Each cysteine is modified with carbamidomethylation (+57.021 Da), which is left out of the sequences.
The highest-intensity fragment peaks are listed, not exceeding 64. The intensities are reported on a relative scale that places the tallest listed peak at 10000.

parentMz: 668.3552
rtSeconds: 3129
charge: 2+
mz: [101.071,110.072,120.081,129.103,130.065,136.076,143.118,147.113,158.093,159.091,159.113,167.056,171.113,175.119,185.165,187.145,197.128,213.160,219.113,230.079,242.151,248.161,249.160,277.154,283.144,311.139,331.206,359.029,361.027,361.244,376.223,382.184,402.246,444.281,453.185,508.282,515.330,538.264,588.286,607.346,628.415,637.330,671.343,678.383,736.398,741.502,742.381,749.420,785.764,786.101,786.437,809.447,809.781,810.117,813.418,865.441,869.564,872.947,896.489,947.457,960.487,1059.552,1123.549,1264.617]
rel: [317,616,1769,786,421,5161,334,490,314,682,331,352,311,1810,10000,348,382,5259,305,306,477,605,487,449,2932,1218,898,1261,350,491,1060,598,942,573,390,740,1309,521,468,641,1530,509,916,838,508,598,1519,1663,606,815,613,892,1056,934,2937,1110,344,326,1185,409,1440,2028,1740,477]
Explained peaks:
ion	m/z
a2	185.165
b2	213.160
immonium Y	136.076
y7	813.418
int. YF-CO	283.144
y9-CH4SO	1059.552
immonium F	120.081
y9	1123.549
y7-CH4SO	749.420
y6	742.381
y8	960.487
int. YF	311.139
y8-CH4SO	896.489
b3	376.223
y5	671.343
y6-CH4SO	678.383
y1-H2O	129.103
y4	508.282
y5-CH4SO	607.346
y2	248.161
y4-CH4SO	444.281
y3	361.244
y1	147.113
int. IY-CO	249.160
int. IY	277.154
int. FA	219.113
What it could be:
1. VIYFAAYM(+15.99)ITK (prob. 0.99)
Formula: C65H98N12O16S; Precursor error: +1.0 ppm; Explained intensity: 66%; Cleavages seen: 9 of 10; Neutral mass: 1334.696 Da; Order taken from the database: V1-I2
Likely interfering peptide: SVVDHVVEPSSGAILLAGVR/3 at m/z 669.04, with y1 175.119, y4 402.246, y5 515.330, b5 538.264, y6 628.415, b6 637.330, b7 736.398, y7 741.502, b8 865.441, b13 1264.617

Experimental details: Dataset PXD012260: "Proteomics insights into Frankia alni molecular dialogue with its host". The sample comes from Frankia alni ACN14a. Conditions of this sample: strain: ACN14a. Digestion: trypsin. Source instrument: Q Exactive.